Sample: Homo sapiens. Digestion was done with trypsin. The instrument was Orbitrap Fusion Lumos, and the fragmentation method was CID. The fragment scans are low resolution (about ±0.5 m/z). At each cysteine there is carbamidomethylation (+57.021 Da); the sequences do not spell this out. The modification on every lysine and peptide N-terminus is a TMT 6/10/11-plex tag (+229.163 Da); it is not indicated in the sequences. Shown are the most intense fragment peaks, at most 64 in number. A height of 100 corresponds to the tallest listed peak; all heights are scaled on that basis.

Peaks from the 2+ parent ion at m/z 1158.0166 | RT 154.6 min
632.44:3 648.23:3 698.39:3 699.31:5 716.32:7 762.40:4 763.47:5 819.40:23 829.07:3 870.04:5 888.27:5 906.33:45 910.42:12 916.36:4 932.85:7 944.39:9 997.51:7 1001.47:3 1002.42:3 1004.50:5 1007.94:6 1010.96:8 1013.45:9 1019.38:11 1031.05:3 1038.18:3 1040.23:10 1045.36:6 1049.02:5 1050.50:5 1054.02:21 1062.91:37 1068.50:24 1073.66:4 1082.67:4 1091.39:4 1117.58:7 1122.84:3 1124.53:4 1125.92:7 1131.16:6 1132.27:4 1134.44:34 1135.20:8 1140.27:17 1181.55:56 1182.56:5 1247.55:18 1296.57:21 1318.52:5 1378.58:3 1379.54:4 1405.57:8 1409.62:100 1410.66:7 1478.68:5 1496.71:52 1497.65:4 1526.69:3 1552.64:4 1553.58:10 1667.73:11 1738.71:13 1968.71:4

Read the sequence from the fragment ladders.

A precursor at m/z 1158.0166 with charge 2+ means a neutral mass of 2314.019 Da.

Starting from water plus a proton (19.018), the y series reads from the C-terminus:
y? 648.23: +629.21 = residues left unassigned
y? 762.40: +114.17 = N
y? 819.40: +57.00 = G
y? 906.33: +86.93 = S
y? 1019.38: +113.05 = L/I
y? 1134.44: +115.06 = D
y? 1247.55: +113.11 = L/I
y? 1318.52: +70.97 = A
y? 1405.57: +87.05 = S
y? 1552.64: +147.07 = a mass that would fit F, or M(+15.99)
The last y ion falls 762.39 short of MH+, which corresponds to residues left unassigned

From a start of one proton (1.007), the b ions read from the N-terminal end:
b? 632.44: +631.43 = residues left unassigned
b? 763.47: +131.03 = M
b? 910.42: +146.95 = a mass that would fit F, or M(+15.99)
b? 997.51: +87.09 = S
b? 1068.50: +70.99 = A
b? 1181.55: +113.05 = L/I
b? 1296.57: +115.02 = D
b? 1409.62: +113.05 = L/I
b? 1496.71: +87.09 = S
b? 1553.58: +56.87 = G
b? 1667.73: +114.15 = N
b? 1738.71: +70.98 = A
b? 1968.71: +230.00 = possibly D + D, or E + T, or M + V
Beyond the last b ion, up to the whole peptide (MH+, less water): 328.31 = residues left unassigned

What the steps support is <gap 631.43>M<gap 146.95>SALDLSGNA<gap 230.00><gap 328.31>; they leave the rest open. L is written for L/I.

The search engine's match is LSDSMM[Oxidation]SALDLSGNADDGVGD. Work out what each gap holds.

- [TMT6plex]-LSDS: calculated 631.338, observed 631.43
- M[Oxidation]: calculated 147.035, observed 146.95
- DD: calculated 230.054, observed 230.00
- GVGD: calculated 328.138, observed 328.31
Peptide mass: 2314.014 Da (calculated).

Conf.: 0.95
Also possible: LSDSM[Oxidation]MSALDLSGNADDGVGD - 0.05
Peak labels, taking the likeliest candidate:
632.44 → b4
648.23 → y7
762.40 → y8
763.47 → b5
819.40 → y9
888.27 → y10-H2O
906.33 → y10
910.42 → b6
997.51 → b7
1001.47 → y11-H2O
1019.38 → y11
1050.50 → b8-H2O
1068.50 → b8
1134.44 → y12
1181.55 → b9
1182.56 → b9 M+1
1247.55 → y13
1296.57 → b10
1318.52 → y14
1405.57 → y15
1409.62 → b11
1410.66 → b11 M+1
1478.68 → b12-H2O
1496.71 → b12
1497.65 → b12 M+1
1552.64 → y16
1553.58 → b13
1667.73 → b14
1738.71 → b15
1968.71 → b17